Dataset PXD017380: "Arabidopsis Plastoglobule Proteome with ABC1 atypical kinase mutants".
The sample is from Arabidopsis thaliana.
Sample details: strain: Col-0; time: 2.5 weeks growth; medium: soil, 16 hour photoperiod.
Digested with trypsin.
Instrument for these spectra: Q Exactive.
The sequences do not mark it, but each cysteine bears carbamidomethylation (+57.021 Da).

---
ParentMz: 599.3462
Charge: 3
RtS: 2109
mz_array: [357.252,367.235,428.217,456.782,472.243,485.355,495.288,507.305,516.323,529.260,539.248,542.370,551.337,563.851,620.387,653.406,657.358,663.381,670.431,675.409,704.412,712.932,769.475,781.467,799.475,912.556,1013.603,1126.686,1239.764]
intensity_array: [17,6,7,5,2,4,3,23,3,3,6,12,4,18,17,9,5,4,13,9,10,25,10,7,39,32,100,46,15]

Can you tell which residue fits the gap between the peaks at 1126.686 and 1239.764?
The peaks are 113.078 apart, matching leucine or isoleucine (L/I) with residue mass 113.084.

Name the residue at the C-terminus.
Lysine (K)

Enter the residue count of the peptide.
16 residues.

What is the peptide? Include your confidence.
EELGQLITLEQGKPLK
ID confidence: confident, 99%

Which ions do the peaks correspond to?
357.252 y(3), 428.217 internal-ELGQ, 456.782 y(8)++, 472.243 internal-TLEQ, 485.355 y(4), 507.305 y(9)++, 539.248 b(5)-H2O, 542.370 y(5), 563.851 y(10)++, 620.387 y(11)++, 653.406 y(6)-NH3, 670.431 y(6), 675.409 y(12)-H2O++, 704.412 y(13)-NH3++, 712.932 y(13)++, 769.475 y(14)++, 781.467 y(7)-H2O, 799.475 y(7), 912.556 y(8), 1013.603 y(9), 1126.686 y(10), 1239.764 y(11)

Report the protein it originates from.
Succinate-semialdehyde dehydrogenase, mitochondrial (ALDH5F1, Q9SAK4), residues 130 to 145; the same sequence is also encoded elsewhere (other genes: 2).

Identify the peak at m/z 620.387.
The signal at m/z 620.387 is annotated y(11)++: the last 11 residues (LITLEQGKPLK), charge 2+.

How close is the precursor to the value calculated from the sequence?
Theory gives m/z 599.3436; the error is then +4.3 ppm.

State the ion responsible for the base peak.
At m/z 1013.603: y(9), corresponding to the last 9 residues (TLEQGKPLK), charge 1+.